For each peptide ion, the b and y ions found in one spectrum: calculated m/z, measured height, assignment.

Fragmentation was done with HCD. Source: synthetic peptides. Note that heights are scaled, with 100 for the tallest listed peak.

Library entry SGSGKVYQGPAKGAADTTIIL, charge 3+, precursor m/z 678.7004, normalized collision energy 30
132.102 39 y1
145.061 3 b2
245.186 78 y2
404.203 3 b8^2
417.209 14 b5
432.714 3 b9^2
516.278 27 b6
609.317 3 b13^2
644.836 3 b14^2
678.380 100 y14^2
679.341 80 b7
680.354 11 b15^2
737.868 29 b16^2
788.392 19 b17^2
807.400 30 b8
838.916 59 b18^2
864.421 11 b9
895.458 29 b19^2
1032.511 10 b11
1160.606 4 b12
1288.664 5 b14

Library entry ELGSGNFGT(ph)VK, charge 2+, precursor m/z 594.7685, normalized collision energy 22
147.113 40 y1
243.134 35 b2
246.181 9 y2
300.155 4 b3
387.187 4 b4
427.195 9 y3
445.194 6 y8^2
473.705 29 y9^2
484.217 36 y4
530.247 12 y10^2
631.285 30 y5
745.328 18 y6
802.349 50 y7
889.382 19 y8
946.403 100 y9

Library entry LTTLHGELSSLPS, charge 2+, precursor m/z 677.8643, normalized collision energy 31
203.103 100 y2
316.187 2 y3
566.330 5 b5
623.351 2 b6
752.394 6 b7
865.478 7 b8
952.510 4 b9
1039.542 7 y10
1152.626 8 b11

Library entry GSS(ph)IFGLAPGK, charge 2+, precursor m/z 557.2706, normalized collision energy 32
147.113 8 y1
204.134 9 y2
301.187 100 y3
345.203 1 y7^2
372.224 31 y4
485.308 4 y5
542.330 45 y6
689.398 77 y7
802.482 10 y8

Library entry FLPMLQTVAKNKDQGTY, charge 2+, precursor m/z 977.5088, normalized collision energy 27
182.081 1 y1
261.160 5 b2
358.213 3 b3
468.209 4 y4
489.253 5 b4
583.236 1 y5
602.337 4 b5
711.331 2 y6
730.396 3 b6
733.386 4 y13^2
743.908 1 b13^2
798.906 1 y14^2
807.937 4 b14^2
825.374 6 y7
831.443 1 b7
836.448 2 b15^2
847.433 100 y15^2
886.972 5 b16^2
903.975 2 y16^2
930.512 2 b8
953.469 6 y8
1001.549 2 b9
1024.506 14 y9
1123.574 5 y10
1224.622 7 y11
1352.680 7 y12
1371.782 1 b12
1465.765 2 y13
1486.809 3 b13
1693.858 2 y15

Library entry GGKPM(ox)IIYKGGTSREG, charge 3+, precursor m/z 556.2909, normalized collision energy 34
181.095 8 y3^2
243.145 5 b3
244.120 1 b5^2
300.662 1 b6^2
340.198 2 b4
361.183 1 y3
396.204 14 y8^2
448.215 4 y4
477.736 7 y9^2
487.233 7 b5
534.278 4 y10^2
549.263 4 y5
590.820 5 y11^2
600.317 17 b6
606.284 15 y6
663.306 100 y7
712.864 52 y13^2
791.401 26 y8
876.465 5 b8
954.464 28 y9
1067.548 10 y10
1180.632 6 y11

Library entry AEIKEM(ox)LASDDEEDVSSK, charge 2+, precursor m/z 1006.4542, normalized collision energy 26
201.087 10 b2
234.145 5 y2
314.171 7 b3
321.177 43 y3
420.245 30 y4
442.266 9 b4
535.272 7 y5
571.309 8 b5
718.344 19 b6
793.357 8 y7
831.428 33 b7
849.872 57 y15^2
902.465 32 b8
906.414 100 y16^2
908.384 25 y8
989.497 8 b9
1023.411 9 y9
1104.524 15 b10
1110.443 46 y10
1181.480 43 y11
1219.551 8 b11
1294.564 20 y12
1441.600 10 y13
1570.642 19 y14
1592.663 6 b14
1691.732 7 b15

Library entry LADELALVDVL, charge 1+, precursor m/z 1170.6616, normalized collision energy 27
185.128 4 b2
300.155 6 b3
429.198 33 b4
542.282 34 b5
558.350 2 y5
613.319 100 b6
629.387 1 y6
726.403 62 b7
825.472 31 b8
940.499 35 b9
1039.567 7 b10

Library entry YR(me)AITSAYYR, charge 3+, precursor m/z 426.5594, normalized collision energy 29
175.119 30 y1
251.126 3 y3^2
286.645 3 y4^2
310.182 6 b5^2
334.187 10 b2
338.182 39 y2
405.224 41 b3
501.246 100 y3
518.309 43 b4
572.283 64 y4
619.356 18 b5
659.315 72 y5
706.388 15 b6
760.362 17 y6
777.425 5 b7

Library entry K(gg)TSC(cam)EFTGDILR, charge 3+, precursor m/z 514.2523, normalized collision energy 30
175.119 13 y1
288.203 6 y2
337.695 4 y6^2
344.193 8 b2
360.653 2 b5^2
401.287 23 y3
431.225 4 b3
484.711 6 b7^2
516.314 21 y4
573.336 100 y5
591.255 19 b4
674.383 86 y6
720.298 57 b5
821.452 16 y7
867.367 13 b6
950.494 3 y8